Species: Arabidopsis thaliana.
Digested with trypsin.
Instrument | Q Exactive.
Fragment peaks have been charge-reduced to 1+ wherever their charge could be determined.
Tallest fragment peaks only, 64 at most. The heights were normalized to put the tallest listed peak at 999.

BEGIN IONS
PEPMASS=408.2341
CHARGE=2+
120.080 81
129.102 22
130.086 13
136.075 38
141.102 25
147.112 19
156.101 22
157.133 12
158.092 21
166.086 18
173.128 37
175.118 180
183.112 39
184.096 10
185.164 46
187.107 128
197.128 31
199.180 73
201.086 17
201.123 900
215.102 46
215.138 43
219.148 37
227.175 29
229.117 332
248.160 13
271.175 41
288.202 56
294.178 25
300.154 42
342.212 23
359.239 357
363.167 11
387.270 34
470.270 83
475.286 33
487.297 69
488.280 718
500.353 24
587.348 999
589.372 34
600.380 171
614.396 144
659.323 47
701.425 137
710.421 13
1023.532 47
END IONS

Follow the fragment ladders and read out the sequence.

The precursor at m/z 408.2341 with charge 2+ has a neutral mass of 814.454 Da.

Here is the y series, read from the C-terminus and starting from water plus a proton (19.018):
y1 175.118: +156.100 = R
y2 288.202: +113.084 = L/I
y3 359.239: +71.037 = A
y4 488.280: +129.041 = E
y5 587.348: +99.068 = V
From the last y ion up to MH+: 228.11 = a gap, perhaps D + L/I, or E + V, or M + P

That gives {228.11}VEALR; these steps do not settle the rest. Mass does not tell L from I, so L stands for either.

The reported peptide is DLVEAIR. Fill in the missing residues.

The gap of 228.11 is DL, calculated 228.111.
The peptide's calculated mass is 814.455 Da.

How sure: 98%
Interpreted peaks: 158.09: y1-NH3, 175.12: y1, 201.09: internal EA, 201.12: a2, 229.12: b2, 271.18: y2-NH3, 288.20: y2, 294.18: y5^2+, 300.15: internal VEA, 342.21: y3-NH3, 359.24: y3, 470.27: y4-H2O, 488.28: y4, 587.35: y5